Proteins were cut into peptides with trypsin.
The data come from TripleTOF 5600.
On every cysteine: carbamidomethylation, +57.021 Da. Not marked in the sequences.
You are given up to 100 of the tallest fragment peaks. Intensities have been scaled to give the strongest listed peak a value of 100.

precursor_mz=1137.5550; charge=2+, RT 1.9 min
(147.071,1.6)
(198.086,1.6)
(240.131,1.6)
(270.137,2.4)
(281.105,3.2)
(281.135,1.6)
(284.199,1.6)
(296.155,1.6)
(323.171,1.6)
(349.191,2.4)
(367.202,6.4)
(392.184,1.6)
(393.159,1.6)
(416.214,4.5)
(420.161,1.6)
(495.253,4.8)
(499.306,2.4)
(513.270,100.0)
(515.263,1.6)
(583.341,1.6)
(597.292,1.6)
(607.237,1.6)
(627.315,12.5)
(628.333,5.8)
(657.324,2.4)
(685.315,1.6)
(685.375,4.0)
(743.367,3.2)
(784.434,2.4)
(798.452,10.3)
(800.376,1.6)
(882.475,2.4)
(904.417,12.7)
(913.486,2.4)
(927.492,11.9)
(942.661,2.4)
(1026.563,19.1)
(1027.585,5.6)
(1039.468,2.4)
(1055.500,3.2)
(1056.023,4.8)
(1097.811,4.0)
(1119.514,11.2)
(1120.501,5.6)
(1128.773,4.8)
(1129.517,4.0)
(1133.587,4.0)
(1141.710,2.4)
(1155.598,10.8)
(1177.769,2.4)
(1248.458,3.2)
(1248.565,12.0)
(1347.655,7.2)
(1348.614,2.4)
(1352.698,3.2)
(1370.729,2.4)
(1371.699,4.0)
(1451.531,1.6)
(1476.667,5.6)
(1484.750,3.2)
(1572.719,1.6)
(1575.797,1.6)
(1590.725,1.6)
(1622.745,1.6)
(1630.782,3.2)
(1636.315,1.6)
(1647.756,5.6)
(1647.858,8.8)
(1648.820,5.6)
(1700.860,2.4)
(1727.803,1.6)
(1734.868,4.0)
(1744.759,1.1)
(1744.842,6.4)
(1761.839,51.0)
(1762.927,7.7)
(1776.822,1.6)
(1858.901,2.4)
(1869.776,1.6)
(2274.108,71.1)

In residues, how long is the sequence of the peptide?
A total of 20 residues.

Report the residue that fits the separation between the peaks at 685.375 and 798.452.
gap=113.077; residue=leucine or isoleucine (L/I); residue mass=113.084

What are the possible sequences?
{"ALVSQWLEVESQNYNPPTAQ": "99%"}

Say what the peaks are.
[(284.199, "b(3)"), (367.202, "internal PPTA"), (416.214, "y(4)"), (495.253, "y(5)-H2O"), (513.270, "y(5)"), (515.263, "internal SQWL"), (627.315, "y(6)"), (685.375, "b(6)"), (798.452, "b(7)"), (904.417, "y(8)"), (927.492, "b(8)"), (1026.563, "b(9)"), (1119.514, "y(10)"), (1155.598, "b(10)"), (1248.565, "y(11)"), (1352.698, "b(12)-H2O"), (1476.667, "y(13)"), (1484.750, "b(13)"), (1572.719, "y(14)-NH3"), (1630.782, "b(14)-NH3"), (1744.842, "b(15)-NH3"), (1761.839, "b(15)"), (1858.901, "b(16)"), (2274.108, "parent")]

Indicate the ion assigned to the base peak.
Ion y(5) is the peak at m/z 513.270: the last 5 residues (PPTAQ), charge 1+.

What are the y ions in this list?
y4, y5, y6, y8, y10, y11 and y13.

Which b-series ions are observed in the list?
b3, b6, b7, b8, b9, b10, b13, b15 and b16.

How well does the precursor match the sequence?
m/z (calc) = 1137.5555; error = -0.4 ppm.